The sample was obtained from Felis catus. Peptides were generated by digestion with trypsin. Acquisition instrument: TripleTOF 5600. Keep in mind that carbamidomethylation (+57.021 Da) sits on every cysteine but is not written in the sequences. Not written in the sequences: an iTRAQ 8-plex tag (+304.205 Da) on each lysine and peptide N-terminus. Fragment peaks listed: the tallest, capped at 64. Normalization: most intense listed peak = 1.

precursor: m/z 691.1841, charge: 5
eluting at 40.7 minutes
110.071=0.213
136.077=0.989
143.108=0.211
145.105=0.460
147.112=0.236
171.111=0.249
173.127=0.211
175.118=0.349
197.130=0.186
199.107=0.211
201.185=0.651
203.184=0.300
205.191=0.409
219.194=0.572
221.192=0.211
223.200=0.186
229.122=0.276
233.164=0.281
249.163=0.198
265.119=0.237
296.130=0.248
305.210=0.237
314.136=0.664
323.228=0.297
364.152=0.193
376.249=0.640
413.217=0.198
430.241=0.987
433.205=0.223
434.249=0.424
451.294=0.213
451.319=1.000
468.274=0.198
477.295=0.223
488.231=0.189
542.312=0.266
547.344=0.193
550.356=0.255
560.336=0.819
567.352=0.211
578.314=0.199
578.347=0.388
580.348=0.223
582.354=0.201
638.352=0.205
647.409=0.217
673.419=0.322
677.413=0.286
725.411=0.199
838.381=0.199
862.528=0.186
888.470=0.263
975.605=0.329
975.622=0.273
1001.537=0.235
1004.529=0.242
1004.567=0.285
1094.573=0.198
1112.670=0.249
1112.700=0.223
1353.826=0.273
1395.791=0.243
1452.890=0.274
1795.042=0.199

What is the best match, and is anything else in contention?
ATTLPTDFLYETDNLVQLHLKPGTR
Confidence: 99%

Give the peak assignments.
ion	m/z
y(1)	175.118
y(4)	430.241
y(5)	862.528
y(6)	975.622
y(7)	1112.670
y(9)	1353.826
y(9)²⁺	677.413
y(10)	1452.890
y(13)	1795.042
b(1)	376.249
b(2)	477.295
b(3)	578.347
b(7)	1004.567
y(4)-NH3	413.217
b(3)-H2O	560.336
b(4)-H2O	673.419
a(3)	550.356
int PTD	314.136
int TDF	364.152
H immonium	110.071
Y immonium	136.077
cleaved tag	305.210

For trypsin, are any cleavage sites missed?
Zero missed sites.

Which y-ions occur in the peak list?
y1, y4, y5, y6, y7, y9, y10 and y13.